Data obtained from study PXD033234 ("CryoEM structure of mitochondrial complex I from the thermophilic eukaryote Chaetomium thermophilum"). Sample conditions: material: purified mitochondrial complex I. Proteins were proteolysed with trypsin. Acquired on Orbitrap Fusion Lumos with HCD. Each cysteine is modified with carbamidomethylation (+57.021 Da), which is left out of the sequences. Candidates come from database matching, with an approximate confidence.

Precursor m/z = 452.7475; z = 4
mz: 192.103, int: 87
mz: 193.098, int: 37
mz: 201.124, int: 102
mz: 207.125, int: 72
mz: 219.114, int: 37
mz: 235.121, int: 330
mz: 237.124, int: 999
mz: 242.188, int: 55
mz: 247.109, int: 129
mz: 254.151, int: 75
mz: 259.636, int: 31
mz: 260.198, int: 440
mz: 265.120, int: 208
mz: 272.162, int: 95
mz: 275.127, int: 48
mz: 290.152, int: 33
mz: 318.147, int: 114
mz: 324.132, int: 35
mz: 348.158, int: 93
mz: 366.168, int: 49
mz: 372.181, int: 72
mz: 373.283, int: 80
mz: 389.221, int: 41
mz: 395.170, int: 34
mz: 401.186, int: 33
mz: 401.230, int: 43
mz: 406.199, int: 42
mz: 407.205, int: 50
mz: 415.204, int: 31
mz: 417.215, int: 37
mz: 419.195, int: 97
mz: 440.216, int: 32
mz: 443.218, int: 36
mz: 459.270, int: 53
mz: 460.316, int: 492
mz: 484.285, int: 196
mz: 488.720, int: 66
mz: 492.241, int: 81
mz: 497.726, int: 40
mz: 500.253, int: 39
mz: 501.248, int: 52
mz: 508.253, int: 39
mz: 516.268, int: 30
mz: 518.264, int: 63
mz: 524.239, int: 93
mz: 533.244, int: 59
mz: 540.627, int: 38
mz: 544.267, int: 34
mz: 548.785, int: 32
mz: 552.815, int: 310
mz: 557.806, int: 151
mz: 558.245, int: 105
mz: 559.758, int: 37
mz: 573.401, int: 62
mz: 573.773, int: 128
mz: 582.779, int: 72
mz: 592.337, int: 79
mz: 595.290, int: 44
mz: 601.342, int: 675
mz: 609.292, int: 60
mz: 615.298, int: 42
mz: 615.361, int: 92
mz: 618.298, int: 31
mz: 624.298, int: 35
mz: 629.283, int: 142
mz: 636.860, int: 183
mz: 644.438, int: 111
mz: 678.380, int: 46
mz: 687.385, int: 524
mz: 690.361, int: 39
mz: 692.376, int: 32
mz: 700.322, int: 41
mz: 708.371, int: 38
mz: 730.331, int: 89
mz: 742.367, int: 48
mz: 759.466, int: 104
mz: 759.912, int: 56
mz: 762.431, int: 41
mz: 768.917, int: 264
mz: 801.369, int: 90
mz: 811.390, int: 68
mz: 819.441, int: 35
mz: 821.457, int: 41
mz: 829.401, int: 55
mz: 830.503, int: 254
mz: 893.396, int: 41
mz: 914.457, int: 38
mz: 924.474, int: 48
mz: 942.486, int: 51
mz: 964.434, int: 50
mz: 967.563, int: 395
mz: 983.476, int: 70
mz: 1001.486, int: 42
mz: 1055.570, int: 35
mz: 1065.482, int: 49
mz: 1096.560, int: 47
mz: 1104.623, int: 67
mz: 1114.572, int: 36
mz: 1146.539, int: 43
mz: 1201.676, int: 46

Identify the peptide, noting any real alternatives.
VATYTAPHHADAISIIK, 99%

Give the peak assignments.
201.124 internal IS | 207.125 internal PH-CO | 235.121 internal PH | 237.124 internal TY-CO | 242.188 y2-H2O | 247.109 internal TY-H2O | 254.151 b3-H2O | 260.198 y2 | 265.120 internal TY | 272.162 b3 | 275.127 internal HH | 324.132 internal HAD | 348.158 internal TYT-H2O | 366.168 internal TYT | 372.181 internal PHH | 373.283 y3 | 395.170 internal HADA | 401.230 y11³⁺ | 407.205 internal TAPH | 417.215 b4-H2O | 443.218 internal APHH | 460.316 y4 | 484.285 y9²⁺ | 518.264 b5-H2O | 552.815 y10²⁺ | 558.245 internal PHHAD | 573.401 y5 | 573.773 b11-H2O²⁺ | 582.779 b11²⁺ | 592.337 y11-H2O²⁺ | 601.342 y11²⁺ | 609.292 b12-H2O²⁺ | 618.298 b12²⁺ | 629.283 internal PHHADA | 636.860 y12²⁺ | 644.438 y6 | 678.380 y13-H2O²⁺ | 687.385 y13²⁺ | 759.466 y7 | 759.912 y14-H2O²⁺ | 768.917 y14²⁺ | 819.441 y15²⁺ | 830.503 y8 | 967.563 y9 | 1104.623 y10 | 1146.539 b11-H2O | 1201.676 y11

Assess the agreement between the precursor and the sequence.
Error in ppm: -1.1 (calculated m/z 452.7480).

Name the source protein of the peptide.
methylcrotonoyl-CoA carboxylase (CTHT_0013320, G0S1E6, Chaetomium thermophilum), residues 75 to 91.

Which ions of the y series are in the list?
y2, y3, y4, y5, y6, y7, y8, y9, y10, y11, y12, y13, y14 and y15.

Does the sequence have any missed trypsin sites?
Count: 0.